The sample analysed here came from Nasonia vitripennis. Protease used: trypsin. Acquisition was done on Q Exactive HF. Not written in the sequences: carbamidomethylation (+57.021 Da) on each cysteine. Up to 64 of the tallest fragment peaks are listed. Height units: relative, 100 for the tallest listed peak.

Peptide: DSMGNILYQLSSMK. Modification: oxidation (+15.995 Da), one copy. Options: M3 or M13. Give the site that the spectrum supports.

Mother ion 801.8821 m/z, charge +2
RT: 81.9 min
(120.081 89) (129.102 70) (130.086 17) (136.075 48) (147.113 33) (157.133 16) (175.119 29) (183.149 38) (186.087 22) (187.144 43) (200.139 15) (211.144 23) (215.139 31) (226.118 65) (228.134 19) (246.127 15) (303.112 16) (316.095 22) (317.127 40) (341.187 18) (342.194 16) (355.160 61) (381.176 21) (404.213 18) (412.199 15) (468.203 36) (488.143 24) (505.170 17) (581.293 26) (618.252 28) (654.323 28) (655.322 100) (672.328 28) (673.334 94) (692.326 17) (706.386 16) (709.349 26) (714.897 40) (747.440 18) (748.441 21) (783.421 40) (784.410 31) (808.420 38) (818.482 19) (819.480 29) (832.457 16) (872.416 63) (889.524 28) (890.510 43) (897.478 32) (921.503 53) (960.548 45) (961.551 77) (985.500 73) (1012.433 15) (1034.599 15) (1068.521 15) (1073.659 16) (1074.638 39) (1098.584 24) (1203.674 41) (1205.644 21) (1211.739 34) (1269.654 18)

It is on M13, making the peptide DSMGNILYQLSSM[+15.9949]K. Placement on M13 fits b6 at 618.252, y7 at 872.416 and y8 at 985.500; placement on M3 does not.

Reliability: 99%
Identified fragments:
  985.500 y8
  129.102 y1-H2O
  872.416 y7
  921.503 y8-CH4SO
  136.075 imm Y
  808.420 y7-CH4SO
  147.113 y1
  618.252 b6
  581.293 y5
  709.349 y6
  1098.584 y9
  488.143 b5-NH3
  316.095 b3-H2O
  381.176 y3
  1205.644 y11-CH4SO
  404.213 y4-CH4SO
  1269.654 y11
  505.170 b5
  130.086 y1-NH3
  692.326 y6-NH3
  303.112 MGN internal